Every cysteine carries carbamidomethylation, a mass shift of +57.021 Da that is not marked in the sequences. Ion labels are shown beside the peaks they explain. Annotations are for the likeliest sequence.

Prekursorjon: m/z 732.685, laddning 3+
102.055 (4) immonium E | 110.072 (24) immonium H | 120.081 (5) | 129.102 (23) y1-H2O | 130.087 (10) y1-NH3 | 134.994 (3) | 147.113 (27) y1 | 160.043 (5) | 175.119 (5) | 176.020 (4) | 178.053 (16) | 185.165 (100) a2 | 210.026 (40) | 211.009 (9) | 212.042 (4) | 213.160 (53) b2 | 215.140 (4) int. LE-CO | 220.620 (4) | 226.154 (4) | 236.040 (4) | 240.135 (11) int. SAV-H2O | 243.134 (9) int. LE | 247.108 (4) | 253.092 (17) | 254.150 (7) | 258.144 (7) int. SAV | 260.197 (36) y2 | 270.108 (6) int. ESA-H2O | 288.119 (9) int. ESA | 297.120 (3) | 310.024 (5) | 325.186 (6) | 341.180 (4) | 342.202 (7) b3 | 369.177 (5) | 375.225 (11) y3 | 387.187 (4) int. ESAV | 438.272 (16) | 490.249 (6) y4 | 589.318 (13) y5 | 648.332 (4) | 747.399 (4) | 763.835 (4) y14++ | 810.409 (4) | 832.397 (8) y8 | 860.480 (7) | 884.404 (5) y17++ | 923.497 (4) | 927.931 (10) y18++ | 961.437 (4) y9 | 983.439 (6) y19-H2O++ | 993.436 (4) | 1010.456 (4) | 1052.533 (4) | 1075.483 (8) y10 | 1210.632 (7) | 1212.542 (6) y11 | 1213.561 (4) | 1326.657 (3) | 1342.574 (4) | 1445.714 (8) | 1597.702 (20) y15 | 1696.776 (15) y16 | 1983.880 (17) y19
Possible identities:
#1 VLESAVANAEHNEGADVDDLK (confidence 99%)
Molecular formula: C91H146N26O37; Monoisotopic mass: 2195.0342 Da; Cleavages seen: 15 of 20; Measured neutral mass: 2195.033 Da; Residues the ladder does not order: V1-L2, N8-E10, G14-D16

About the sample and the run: Enzyme used for proteolysis: trypsin. The data come from Orbitrap Fusion. Fragments with a clear isotope pattern were recalculated as singly charged ions.